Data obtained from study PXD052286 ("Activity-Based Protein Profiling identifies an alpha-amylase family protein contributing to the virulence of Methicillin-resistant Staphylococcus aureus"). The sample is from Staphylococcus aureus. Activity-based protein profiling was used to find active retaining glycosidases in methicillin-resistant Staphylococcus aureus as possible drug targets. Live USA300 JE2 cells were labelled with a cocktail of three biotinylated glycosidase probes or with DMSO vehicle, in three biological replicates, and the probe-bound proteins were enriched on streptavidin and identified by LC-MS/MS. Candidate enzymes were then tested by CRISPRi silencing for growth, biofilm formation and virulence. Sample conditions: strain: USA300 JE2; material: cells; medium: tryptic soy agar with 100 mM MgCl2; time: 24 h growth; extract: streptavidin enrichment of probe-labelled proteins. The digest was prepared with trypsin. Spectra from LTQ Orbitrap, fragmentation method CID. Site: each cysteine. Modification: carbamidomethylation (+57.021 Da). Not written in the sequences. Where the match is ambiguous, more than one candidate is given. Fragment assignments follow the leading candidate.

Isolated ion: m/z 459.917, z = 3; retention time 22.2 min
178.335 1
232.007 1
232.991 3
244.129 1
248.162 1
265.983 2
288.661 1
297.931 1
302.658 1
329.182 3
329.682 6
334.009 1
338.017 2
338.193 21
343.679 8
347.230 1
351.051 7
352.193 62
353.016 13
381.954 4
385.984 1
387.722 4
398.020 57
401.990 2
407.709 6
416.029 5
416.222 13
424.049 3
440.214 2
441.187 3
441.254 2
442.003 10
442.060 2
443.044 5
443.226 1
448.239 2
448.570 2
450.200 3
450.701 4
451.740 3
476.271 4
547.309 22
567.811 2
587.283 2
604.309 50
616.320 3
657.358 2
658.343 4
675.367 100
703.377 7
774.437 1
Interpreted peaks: y6 at 675.37 | b6²⁺ at 352.19 | b5 at 604.31 | y5 at 547.31 | b7²⁺ at 416.22 | b6-NH3²⁺ at 343.68 | b6 at 703.38 | b7-NH3²⁺ at 407.71 | y6-NH3 at 658.34 | y7²⁺ at 387.72 | y4 at 476.27 | y6-H2O²⁺ at 329.18 | b8²⁺ at 451.74 | b11²⁺ at 616.32 | y10²⁺ at 567.81 | y6-H2O at 657.36 | b5-NH3 at 587.28 | b4-NH3 at 440.21 | b8-NH3²⁺ at 443.23 | b2 at 244.13 | y3 at 347.23 | y2 at 248.16 | y7 at 774.44 | b5²⁺ at 302.66
First choice: DKVNFVQAEVTK, high
Elemental formula: C61H100N16O20 | Calculated mass: 1376.7300 Da | Share of listed intensity explained: 65% | Backbone bonds with an ion: 8 of 11 | Protein: Type II NADH:quinone oxidoreductase (SAV0941, Q99VE0) | Location: 74-85 | Organism: Staphylococcus aureus | Observed mass: 1376.729 Da